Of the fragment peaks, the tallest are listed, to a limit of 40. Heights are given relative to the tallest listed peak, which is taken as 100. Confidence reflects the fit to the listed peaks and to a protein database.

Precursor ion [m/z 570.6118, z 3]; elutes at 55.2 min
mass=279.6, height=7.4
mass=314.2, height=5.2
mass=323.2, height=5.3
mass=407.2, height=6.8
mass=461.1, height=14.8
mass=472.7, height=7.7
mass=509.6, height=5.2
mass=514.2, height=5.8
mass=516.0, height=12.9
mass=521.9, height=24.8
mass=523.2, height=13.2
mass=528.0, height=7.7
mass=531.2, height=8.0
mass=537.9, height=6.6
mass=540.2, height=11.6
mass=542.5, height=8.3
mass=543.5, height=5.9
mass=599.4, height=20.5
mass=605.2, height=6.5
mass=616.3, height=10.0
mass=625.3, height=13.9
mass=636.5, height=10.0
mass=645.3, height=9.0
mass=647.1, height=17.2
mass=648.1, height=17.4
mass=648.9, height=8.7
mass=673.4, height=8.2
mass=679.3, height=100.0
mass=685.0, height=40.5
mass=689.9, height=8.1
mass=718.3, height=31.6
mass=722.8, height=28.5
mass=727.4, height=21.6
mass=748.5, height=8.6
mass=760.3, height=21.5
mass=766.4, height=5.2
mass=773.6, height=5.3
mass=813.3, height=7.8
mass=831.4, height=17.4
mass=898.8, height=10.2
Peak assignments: 279.6 y5^2, 645.3 y6, 323.2 y6^2, 760.3 y7, 831.4 y8, 472.7 y9^2, 523.2 y10^2, 727.4 y14^2, 314.2 b4, 766.4 b8, 540.2 y5-H2O, 813.3 y8-H2O, 407.2 y8-H2O^2, 689.9 y13-H2O^2, 718.3 y14-H2O^2, 461.1 b5 or y4, 616.3 b13-H2O^2 or y12-H2O^2, 625.3 y12^2 or b13^2
Top candidate: GAQGFGFTIADSPTGQR (confidence 0.99)
PTMs: none
Chemical formula: C74H112N22O25
Error: -1.9 ppm
Explained intensity: 37%
Backbone bonds with an ion: 8 of 16
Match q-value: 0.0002

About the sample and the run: The study's record names Mus musculus and Rattus norvegicus. Recorded for this sample: material: brain membrane fraction; treatment: affinity purification with anti-NRX1A; method: Orbitrap Elite, CID top10. The proteins underwent trypsin digestion. Precursor fragmentation: CID. Fragments were measured at unit resolution, so match them within 0.5 m/z.